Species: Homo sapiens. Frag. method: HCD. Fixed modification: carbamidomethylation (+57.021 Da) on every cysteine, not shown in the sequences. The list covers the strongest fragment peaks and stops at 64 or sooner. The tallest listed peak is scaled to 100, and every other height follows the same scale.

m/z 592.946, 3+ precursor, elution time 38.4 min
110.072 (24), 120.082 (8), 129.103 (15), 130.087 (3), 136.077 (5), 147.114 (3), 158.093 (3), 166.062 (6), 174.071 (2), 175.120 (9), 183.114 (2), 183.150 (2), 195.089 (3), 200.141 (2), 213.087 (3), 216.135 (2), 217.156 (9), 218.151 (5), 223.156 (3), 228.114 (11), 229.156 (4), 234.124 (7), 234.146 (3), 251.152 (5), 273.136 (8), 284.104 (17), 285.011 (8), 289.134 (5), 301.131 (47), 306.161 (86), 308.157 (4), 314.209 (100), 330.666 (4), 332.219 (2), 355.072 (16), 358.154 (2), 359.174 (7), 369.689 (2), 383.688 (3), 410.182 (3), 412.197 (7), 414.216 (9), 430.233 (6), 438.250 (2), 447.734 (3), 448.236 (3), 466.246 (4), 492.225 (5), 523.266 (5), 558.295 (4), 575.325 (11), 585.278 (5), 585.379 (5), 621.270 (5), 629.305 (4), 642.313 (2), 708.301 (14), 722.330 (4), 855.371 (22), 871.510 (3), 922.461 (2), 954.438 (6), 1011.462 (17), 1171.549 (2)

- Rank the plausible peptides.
  #1 YHLSQHGVFSEADMR	99%

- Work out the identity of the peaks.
  110.072: imm. H | 120.082: imm. F | 136.077: imm. Y | 158.093: y1-NH3 | 175.120: y1 | 195.089: int. HG | 223.156: int. HL-CO | 251.152: int. HL | 273.136: a2 | 289.134: y2-NH3 | 301.131: b2 | 306.161: y2 | 383.688: b6(2+) | 410.182: int. SQHG | 412.197: b7(2+) | 414.216: b3 | 466.246: int. HLSQ | 492.225: y4 | 621.270: y5 | 629.305: b5 | 708.301: y6 | 855.371: y7 | 922.461: b8 | 954.438: y8 | 1011.462: y9

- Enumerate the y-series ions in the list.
  y1, y2, y4, y5, y6, y7, y8 and y9.

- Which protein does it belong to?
  Beta-adrenergic receptor kinase 1 (GRK2, P25098), residues 281 to 295.